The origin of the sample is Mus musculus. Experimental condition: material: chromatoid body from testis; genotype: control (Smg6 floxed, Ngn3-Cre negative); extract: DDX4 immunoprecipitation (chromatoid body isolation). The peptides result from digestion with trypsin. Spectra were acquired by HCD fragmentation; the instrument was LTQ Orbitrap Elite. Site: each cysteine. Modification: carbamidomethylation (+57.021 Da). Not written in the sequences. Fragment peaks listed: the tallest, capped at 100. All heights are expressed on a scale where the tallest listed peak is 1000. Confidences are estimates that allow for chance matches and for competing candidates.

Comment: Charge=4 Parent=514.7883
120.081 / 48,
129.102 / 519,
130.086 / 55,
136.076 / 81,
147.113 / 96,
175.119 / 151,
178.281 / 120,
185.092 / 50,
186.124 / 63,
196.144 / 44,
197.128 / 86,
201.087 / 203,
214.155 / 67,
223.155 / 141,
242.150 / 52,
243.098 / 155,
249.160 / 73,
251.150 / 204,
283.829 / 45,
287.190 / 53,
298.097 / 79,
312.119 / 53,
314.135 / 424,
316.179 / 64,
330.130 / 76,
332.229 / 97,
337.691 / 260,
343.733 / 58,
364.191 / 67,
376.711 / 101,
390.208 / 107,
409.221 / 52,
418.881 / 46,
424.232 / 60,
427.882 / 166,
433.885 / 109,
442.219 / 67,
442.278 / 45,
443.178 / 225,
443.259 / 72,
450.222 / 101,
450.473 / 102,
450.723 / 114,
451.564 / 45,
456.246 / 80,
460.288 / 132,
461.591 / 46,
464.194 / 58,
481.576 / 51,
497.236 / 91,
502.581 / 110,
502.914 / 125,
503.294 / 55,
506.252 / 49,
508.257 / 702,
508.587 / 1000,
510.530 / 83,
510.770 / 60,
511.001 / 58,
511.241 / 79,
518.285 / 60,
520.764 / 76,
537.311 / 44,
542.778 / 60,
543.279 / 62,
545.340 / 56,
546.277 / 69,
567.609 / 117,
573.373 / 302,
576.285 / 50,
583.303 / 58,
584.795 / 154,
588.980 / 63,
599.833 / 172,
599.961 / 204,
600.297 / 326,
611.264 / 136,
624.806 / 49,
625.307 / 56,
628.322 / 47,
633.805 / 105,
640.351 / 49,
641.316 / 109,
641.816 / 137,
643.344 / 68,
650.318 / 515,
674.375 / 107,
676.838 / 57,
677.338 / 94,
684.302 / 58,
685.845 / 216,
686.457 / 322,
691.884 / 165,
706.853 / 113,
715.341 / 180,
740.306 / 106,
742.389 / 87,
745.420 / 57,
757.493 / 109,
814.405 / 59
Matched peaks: y1-H2O at 129.102, y1-NH3 at 130.086, y1 at 147.113, a2 at 223.155, b2 at 251.150, y5++ at 287.190, int(SPE) at 314.135, y3 at 332.229, b6++ at 337.691, y6++ at 343.733, b4 at 409.221, int(SAHK) at 424.232, b12+++ at 433.885, y4-H2O at 442.278, y4-NH3 at 443.259, y4 at 460.288, y13+++ at 461.591, parent-NH3++++ at 510.530, a5 at 518.285, b10++ at 542.778, b10++ M+1 at 543.279, b5 at 546.277, y5 at 573.373, b12-H2O++ at 641.316, b12-NH3++ at 641.816, b12++ at 650.318, b6 at 674.375, b13-H2O++ at 676.838, b13-NH3++ at 677.338, b13++ at 685.845, y6 at 686.457, y13++ at 691.884, b14++ at 742.389, y7 at 757.493
Plausible peptides:
- HLSAHKPSPENTALLQGKK (secure)
Modifications: none; Chemical formula: C90H150N28O27; Calculated monoisotopic mass: 2055.1225 Da; Error: +0.8 ppm; Share of listed intensity explained: 40%; Cleavages seen: 11 of 18; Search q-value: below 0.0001; Observed mass: 2055.124 Da